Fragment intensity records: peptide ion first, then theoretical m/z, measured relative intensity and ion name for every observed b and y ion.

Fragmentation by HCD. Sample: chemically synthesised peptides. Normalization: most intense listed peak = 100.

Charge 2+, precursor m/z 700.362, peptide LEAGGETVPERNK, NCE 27
147.11	4	y1+
243.13	32	b2+
261.16	4	y2+
314.17	8	b3+
371.19	3	b4+
417.26	7	y3+
428.21	3	b5+
486.76	2	y8++
515.27	8	y9++
543.78	14	y10++
546.30	3	y4+
557.26	7	b6+
570.29	3	b11++
579.30	83	y11++
627.31	2	b12++
643.35	100	y5+
643.82	17	y12++
658.30	9	b7+
742.42	16	y6+
757.37	12	b8+
843.47	27	y7+
972.51	7	y8+
983.47	2	b10+
1029.53	11	y9+
1086.55	21	y10+
1139.57	4	b11+
1157.59	32	y11+
1253.61	4	b12+

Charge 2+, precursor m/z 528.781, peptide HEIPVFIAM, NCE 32
150.06	49	y1+
221.10	33	y2+
267.11	18	b2+
380.19	43	b3+
576.31	49	b5+
723.38	100	b6+
836.47	12	b7+

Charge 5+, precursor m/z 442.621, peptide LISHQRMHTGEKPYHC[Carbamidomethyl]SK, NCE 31
147.11	24	y1+
227.18	10	b2+
266.12	12	y4++
394.18	23	y3+
396.18	37	y6++
402.86	7	y10+++
460.23	18	y7++
492.22	88	y12+++
524.75	100	y8++
531.23	30	y4+
553.26	27	y9++
586.94	60	y14+++
603.78	19	y10++
632.63	20	y15+++
661.64	41	y16+++
694.30	20	y5+
791.35	37	y6+

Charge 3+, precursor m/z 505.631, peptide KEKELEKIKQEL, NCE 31
132.10	97	y1+
258.14	43	b2+
314.69	19	b5++
379.74	18	y6++
443.26	28	b7++
499.80	30	b8++
517.30	79	y4+
563.85	45	b9++
565.33	17	y9++
627.87	38	b10++
628.37	100	b5+
629.37	45	y10++
630.38	67	y5+
692.40	61	b11++
693.90	85	y11++
757.41	67	b6+
758.48	61	y6+
887.52	32	y7+
998.59	31	b8+

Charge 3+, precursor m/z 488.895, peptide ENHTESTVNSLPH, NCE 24
156.08	8	y1+
227.13	1	y4++
253.13	81	y2+
284.15	9	y5++
306.12	1	b5++
333.68	7	y6++
349.64	1	b6++
366.21	9	y3+
381.15	2	b3+
384.21	1	y7++
400.16	5	b7++
449.70	2	b8++
453.25	26	y4+
482.20	4	b4+
506.72	2	b9++
567.29	100	y5+
611.24	11	b5+
611.30	4	y11++
666.36	11	y6+
668.32	1	y12++
698.27	8	b6+
767.40	1	y7+
799.32	30	b7+
898.39	6	b8+
1012.43	1	b9+